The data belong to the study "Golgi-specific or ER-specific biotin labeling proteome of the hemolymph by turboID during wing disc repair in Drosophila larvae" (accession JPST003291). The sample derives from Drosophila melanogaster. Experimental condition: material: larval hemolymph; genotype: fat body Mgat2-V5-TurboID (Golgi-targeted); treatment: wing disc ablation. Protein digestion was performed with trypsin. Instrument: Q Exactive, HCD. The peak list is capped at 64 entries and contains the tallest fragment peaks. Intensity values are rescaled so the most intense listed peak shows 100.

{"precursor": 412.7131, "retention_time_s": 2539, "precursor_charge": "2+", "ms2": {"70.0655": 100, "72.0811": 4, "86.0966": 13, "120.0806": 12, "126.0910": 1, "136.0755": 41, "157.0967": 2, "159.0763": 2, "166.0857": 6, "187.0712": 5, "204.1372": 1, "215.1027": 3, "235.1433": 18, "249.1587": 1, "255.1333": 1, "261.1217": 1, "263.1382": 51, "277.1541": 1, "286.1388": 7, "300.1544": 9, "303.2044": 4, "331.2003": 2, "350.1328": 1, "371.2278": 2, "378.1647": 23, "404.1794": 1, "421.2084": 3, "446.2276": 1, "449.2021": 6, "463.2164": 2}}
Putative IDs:
- YVDALPF (75%)
- something else (25%)
Observed mass: 823.412 Da
Ions assigned: 70.0655 (immonium P), 72.0811 (immonium V), 86.0966 (immonium L/I), 120.0806 (immonium F), 136.0755 (immonium Y), 159.0763 (internal DA-CO), 166.0857 (y1), 187.0712 (internal DA), 215.1027 (internal VD), 235.1433 (a2), 263.1382 (b2), 286.1388 (internal VDA), 300.1544 (internal DAL), 378.1647 (b3), 421.2084 (a4), 449.2021 (b4)